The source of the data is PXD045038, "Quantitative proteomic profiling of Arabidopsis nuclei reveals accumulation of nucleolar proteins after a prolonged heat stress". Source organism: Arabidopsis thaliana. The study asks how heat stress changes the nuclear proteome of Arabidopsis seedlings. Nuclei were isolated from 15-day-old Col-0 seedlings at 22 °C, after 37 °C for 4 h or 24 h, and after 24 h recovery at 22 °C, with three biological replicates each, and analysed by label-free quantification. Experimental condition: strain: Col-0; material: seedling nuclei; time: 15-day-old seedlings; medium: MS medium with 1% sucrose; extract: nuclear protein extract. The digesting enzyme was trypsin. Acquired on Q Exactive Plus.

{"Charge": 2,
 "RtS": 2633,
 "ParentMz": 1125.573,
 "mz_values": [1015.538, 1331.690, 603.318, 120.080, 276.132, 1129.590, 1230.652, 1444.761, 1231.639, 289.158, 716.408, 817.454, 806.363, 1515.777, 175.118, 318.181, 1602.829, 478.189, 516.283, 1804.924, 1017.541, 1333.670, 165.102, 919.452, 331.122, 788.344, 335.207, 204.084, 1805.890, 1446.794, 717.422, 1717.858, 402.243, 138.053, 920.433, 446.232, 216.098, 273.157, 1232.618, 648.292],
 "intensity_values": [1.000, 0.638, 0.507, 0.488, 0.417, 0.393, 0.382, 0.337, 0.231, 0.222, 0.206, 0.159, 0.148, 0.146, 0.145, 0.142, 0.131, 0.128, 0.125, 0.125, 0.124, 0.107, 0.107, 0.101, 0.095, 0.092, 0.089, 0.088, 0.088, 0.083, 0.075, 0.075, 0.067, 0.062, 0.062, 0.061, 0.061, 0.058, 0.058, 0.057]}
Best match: GLFQSDSALTTNPTTLSNINR (very strong, 99%)
PTMs: none
Chemical formula: C95H156N28O35
Monoisotopic mass: 2249.1288 Da
Explained intensity: 84%
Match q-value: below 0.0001
Order not shown by the fragments: G1-F3, P13-T14
Explained peaks: 1015.538 [y_9]; 1331.690 [y_12]; 603.318 [y_5]; 120.080 [imm. F]; 276.132 [FQ internal]; 1129.590 [y_10]; 1230.652 [y_11]; 1444.761 [y_13]; 289.158 [y_2]; 716.408 [y_6]; 817.454 [y_7]; 806.363 [b_8]; 1515.777 [y_14]; 175.118 [y_1]; 318.181 [b_3]; 1602.829 [y_15]; 478.189 [FQSD internal]; 516.283 [y_4]; 1804.924 [y_17]; 919.452 [b_9]; 331.122 [QSD internal]; 788.344 [b_8-H2O]; 1717.858 [y_16]; 402.243 [y_3]; 446.232 [b_4]; 216.098 [QS internal]; 648.292 [b_6]